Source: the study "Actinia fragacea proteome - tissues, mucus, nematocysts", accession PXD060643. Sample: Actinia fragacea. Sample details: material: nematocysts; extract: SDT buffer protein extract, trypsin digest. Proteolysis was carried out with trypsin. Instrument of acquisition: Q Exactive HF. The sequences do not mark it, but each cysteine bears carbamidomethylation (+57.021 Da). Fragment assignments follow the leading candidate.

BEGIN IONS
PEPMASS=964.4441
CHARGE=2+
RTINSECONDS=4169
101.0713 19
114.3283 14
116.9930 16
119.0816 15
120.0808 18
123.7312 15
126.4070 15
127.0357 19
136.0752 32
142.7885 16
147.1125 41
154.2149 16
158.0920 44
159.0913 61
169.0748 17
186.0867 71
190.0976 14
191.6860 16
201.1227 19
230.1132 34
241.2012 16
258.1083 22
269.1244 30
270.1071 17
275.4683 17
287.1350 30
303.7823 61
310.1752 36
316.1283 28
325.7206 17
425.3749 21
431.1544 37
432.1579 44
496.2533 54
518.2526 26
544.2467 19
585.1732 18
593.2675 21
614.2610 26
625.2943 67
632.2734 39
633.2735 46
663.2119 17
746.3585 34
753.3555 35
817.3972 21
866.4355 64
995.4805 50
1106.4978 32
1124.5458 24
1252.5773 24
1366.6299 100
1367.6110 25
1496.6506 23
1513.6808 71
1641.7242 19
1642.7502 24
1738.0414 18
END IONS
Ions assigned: 101.07: imm Q; 120.08: imm F; 136.08: imm Y; 147.11: y1; 158.09: a2; 159.09: imm W; 186.09: b2; 230.11: internal-TQ; 258.11: internal-EQ; 269.12: b3-18; 270.11: b3-17; 287.14: b3; 310.18: y2; 316.13: internal-EW; 496.25: y3; 544.25: b5-18; 625.29: y4; 753.36: y5; 866.44: y6; 995.48: y7; 1106.50: y8-17; 1252.58: y9; 1366.63: y10; 1496.65: y11-17; 1513.68: y11; 1641.72: y12
What it could be: {"NATQFNEQELQEWYK": 0.99}
PTMs: none
Theoretical neutral mass: 1926.8748 Da
Error: -0.6 ppm
Explained intensity: 58%
Observed mass: 1926.874 Da
Order taken from the database: N1-A2, E7-Q8